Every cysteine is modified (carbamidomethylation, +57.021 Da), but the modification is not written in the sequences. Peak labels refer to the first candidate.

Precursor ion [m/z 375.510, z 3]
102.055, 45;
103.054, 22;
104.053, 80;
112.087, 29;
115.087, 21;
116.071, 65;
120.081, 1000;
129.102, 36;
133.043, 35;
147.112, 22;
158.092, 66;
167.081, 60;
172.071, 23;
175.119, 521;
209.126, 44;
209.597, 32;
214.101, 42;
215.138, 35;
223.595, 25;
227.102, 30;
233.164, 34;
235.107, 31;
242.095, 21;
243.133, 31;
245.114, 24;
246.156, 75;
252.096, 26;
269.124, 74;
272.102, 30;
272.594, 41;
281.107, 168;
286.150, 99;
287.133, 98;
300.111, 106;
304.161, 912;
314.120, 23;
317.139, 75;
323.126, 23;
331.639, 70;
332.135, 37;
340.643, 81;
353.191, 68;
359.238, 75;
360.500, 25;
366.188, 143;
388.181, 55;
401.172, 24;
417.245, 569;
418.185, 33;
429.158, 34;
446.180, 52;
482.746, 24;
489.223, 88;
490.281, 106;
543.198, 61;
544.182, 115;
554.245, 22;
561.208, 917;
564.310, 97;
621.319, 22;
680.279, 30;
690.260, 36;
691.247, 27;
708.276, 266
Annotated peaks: {"imm. E": 102.06, "imm. R-NH3": 112.09, "imm. F": 120.08, "a1": 133.04, "y1-NH3": 158.09, "y1": 175.12, "y3^2": 209.13, "internal-IE-CO": 215.14, "b3^2": 223.60, "internal-IE": 243.13, "b4-H2O^2": 272.10, "b4-NH3^2": 272.59, "b4^2": 281.11, "y2-H2O": 286.15, "y2-NH3": 287.13, "b2-NH3": 300.11, "y2": 304.16, "b2": 317.14, "y3": 417.25, "a3": 418.19, "b3-NH3": 429.16, "b3": 446.18, "y7^2": 482.75, "b4-H2O": 543.20, "b4-NH3": 544.18, "b4": 561.21, "y4": 564.31, "a5": 680.28, "b5-H2O": 690.26, "b5-NH3": 691.25, "b5": 708.28}
Interpretation: CREDFIER
P(correct): 0.99
Modified residues: only the fixed ones
Calculated mass: 1123.5080 Da
Backbone bonds with an ion: 7 of 7
From protein: 60S ribosomal protein L21 (AXG93_3893s1150, A0A176WA97)

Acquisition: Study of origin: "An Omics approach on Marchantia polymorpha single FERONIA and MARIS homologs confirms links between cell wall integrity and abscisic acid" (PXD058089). Material from Marchantia polymorpha was analysed. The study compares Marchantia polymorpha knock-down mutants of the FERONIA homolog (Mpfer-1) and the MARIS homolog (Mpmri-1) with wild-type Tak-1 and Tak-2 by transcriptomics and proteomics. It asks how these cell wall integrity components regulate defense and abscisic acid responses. Recorded for this sample: run type: fraction series; material: thallus with rhizoids; pooled conditions: Tak-1, Tak-2, Mpfer-1, Mpmri-1; extract: strong cation exchange fractionation; fraction: SCX fraction 8. Protease: trypsin. Peptides were fragmented with HCD and the spectra were recorded on Q Exactive Plus.